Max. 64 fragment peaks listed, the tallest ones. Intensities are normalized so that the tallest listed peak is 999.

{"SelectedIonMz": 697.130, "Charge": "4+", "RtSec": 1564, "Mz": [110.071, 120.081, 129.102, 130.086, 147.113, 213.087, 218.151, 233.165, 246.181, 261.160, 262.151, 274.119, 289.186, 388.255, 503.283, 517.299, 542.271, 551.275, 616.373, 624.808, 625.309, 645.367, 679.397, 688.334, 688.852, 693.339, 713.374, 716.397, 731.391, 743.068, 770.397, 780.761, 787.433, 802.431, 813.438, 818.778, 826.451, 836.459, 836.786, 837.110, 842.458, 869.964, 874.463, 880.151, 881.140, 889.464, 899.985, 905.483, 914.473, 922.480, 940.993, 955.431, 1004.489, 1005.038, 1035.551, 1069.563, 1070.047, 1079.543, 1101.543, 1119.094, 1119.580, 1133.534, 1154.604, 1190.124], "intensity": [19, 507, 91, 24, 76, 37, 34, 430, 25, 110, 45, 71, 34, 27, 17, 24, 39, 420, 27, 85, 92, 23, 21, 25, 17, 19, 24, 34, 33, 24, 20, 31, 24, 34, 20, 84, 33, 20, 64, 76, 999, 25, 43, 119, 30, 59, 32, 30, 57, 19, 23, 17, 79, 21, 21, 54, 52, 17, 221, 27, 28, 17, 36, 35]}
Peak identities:
147.113 → y(1)
218.151 → y(2)
289.186 → y(3)
388.255 → y(4)
517.299 → y(5)
645.367 → y(6)
716.397 → y(7)
787.433 → y(8)
874.463 → y(9)
743.068 → y(21)^3+
780.761 → y(22)^3+
818.778 → y(23)^3+
842.458 → y(24)^3+
880.151 → y(25)^3+
261.160 → b(2)
899.985 → b(16)^2+
1035.551 → b(19)^2+
129.102 → y(1)-18
130.086 → y(1)-17
770.397 → y(8)-17
826.451 → b(15)-18^2+
233.165 → a(2)
120.081 → immonium F
ID: FIANLQAARAKREAEELSAAQEVAAK (prob. 0.99)
Mods: none; Formula: C120H201N37O39; Calculated mass: 2784.4882 Da; Intensity explained: 58%; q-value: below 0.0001; Source protein: Large ribosomal subunit protein bL9 (rplI, B2URE5); Protein positions: 49-74; Species: Akkermansia muciniphila; Measured neutral mass: 2784.491 Da; Residues the ladder does not order: Q6-E16
Likely co-fragmented peptide: GSFPDSADLQEVK (2+), giving y(2) 246.181, y(4) 503.283, y(6) 731.391, y(7) 802.431, y(8) 889.464, y(9) 1004.489, y(10) 1101.543

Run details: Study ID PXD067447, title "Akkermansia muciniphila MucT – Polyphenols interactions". organism=Akkermansia muciniphila ATCC BAA-835. Experimental condition: strain: MucT (ATCC BAA-835); material: cells; medium: basal medium; treatment: vehicle control; time: 12 h. Proteolysis: trypsin. Spectra were recorded on Orbitrap Exploris 480 using HCD fragmentation.